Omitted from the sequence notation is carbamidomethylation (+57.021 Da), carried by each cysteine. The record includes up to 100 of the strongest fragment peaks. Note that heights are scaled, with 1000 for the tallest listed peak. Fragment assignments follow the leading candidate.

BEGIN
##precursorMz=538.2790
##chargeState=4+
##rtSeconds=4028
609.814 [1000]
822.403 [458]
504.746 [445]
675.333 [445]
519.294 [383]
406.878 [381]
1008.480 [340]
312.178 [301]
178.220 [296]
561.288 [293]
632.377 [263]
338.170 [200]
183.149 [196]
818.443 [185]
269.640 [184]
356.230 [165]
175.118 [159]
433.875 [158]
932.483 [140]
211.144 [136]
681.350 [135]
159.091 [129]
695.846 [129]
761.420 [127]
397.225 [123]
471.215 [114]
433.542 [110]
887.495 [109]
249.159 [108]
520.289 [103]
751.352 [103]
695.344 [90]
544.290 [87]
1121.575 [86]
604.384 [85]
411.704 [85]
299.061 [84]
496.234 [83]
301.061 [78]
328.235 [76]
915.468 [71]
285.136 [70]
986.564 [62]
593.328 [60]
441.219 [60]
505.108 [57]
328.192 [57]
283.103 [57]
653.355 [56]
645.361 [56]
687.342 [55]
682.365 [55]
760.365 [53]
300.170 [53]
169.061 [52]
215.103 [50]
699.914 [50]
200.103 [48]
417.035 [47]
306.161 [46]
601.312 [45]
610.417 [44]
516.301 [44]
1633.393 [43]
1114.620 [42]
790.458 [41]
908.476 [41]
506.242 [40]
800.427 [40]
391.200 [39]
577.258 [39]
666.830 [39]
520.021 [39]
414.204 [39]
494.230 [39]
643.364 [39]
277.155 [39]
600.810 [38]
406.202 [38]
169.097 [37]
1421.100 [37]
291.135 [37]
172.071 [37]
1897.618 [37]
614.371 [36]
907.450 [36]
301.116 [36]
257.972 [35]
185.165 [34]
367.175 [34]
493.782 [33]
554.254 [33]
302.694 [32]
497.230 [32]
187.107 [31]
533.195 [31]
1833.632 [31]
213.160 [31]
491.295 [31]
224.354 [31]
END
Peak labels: 175.118: y_1, 312.178: y_2, 441.219: y_3, 269.640: y_4^2, 675.333: y_5, 338.170: y_5^2, 822.403: y_6, 411.704: y_6^2, 1008.480: y_7, 504.746: y_7^2, 1121.575: y_8, 561.288: y_8^2, 609.814: y_9^2, 406.878: y_9^3, 666.830: y_10^2, 695.344: y_11^2, 356.230: b_2, 519.294: b_3, 632.377: b_4, 761.420: b_5, 818.443: b_6, 932.483: b_7, 496.234: y_7-NH3^2, 600.810: y_9-H2O^2, 751.352: y_12-NH3^2, 614.371: b_4-H2O, 800.427: b_6-H2O, 915.468: b_7-NH3, 328.235: a_2, 491.295: a_3, 604.384: a_4, 172.071: internal-GN, 183.149: internal-PL-CO, 211.144: internal-PL, 249.159: internal-LY-CO, 277.155: internal-LY, 283.103: internal-EGN-H2O, 285.136: internal-FH, 300.170: internal-LW, 301.116: internal-EGN, 397.225: internal-PLW, 471.215: internal-WFH, 544.290: internal-PLWF, 681.350: internal-PLWFH, 159.091: immonium W, 601.312: y_9-H2O^2 isotope, 695.846: y_11^2 isotope
Putative peptide: K(gg)LYLEGNPLWFHPEHR [99%]
Formula: C101H144N28O25
Monoisotopic mass: 2149.0857 Da
Error: +0.5 ppm
Bonds covered: 14 of 15
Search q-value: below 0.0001
Source protein: Serine/threonine-protein kinase 11-interacting protein (STK11IP, Q8N1F8)
Location: 283-298
Precursor neutral mass: 2149.087 Da

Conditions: The sample was sourced from Homo sapiens. Conditions of this sample: strain: HEK293T; material: cells; genotype: mysterin RING finger and ATPase mutant (H4014N/K2426A/K2775A) overexpression; extract: K-ε-GG ubiquitin remnant peptide enrichment. The protease used was trypsin. Instrument used: Orbitrap Fusion Lumos. Fragmentation used: HCD.